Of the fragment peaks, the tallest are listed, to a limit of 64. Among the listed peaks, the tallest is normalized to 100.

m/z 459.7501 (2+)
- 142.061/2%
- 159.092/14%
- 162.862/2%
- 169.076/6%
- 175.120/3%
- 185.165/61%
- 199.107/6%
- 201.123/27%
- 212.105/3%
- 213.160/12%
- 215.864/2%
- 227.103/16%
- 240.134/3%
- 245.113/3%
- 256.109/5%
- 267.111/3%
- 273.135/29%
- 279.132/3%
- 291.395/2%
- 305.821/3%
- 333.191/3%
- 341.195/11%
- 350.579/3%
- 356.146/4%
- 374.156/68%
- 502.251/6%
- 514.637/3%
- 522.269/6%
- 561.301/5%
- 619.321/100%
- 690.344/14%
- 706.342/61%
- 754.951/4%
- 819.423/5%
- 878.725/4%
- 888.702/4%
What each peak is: 374.156 (y3), 502.251 (y4), 706.342 (y6), 819.423 (y7), 213.160 (b2), 356.146 (y3-H2O), 185.165 (a2), 199.107 (internal-PE-CO), 227.103 (internal-PE), 333.191 (internal-GFK)
Candidate: VIGFKPEE (95%)
Matched intensity: 48%
Cleavages seen: 4 of 7
Protein's organism: Homo sapiens
Residues whose order the peaks leave open: G3-F4, P6-E8

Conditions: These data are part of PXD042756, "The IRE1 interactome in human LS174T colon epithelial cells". Species of origin: Homo sapiens. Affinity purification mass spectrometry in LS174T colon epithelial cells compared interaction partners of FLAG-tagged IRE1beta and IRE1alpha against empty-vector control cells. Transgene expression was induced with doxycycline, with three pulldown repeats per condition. Sample details: strain: LS174T; material: colon epithelial cell line. Proteolytic enzyme: trypsin. Acquired on Q Exactive. Peaks come from MaxQuant's processed lists, in which most multiply charged fragments are given as 1+.